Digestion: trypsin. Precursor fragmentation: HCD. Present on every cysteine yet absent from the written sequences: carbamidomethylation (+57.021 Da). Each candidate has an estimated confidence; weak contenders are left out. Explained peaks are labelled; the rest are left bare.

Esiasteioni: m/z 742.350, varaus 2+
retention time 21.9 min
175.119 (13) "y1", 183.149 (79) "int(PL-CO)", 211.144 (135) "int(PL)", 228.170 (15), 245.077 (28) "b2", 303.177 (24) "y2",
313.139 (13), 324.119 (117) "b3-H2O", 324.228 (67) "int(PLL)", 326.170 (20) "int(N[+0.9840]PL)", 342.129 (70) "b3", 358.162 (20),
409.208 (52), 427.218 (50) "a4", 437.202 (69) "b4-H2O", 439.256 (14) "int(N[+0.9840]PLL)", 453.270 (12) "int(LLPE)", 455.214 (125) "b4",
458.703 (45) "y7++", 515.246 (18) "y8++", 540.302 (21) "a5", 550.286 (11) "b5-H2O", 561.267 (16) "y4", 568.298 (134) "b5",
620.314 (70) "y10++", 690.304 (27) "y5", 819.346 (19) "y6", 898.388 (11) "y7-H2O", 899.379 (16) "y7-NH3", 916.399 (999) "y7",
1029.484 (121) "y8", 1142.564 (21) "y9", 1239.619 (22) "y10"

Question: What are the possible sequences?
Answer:
1. EN[+0.9840]PLLPEEEEQR	99%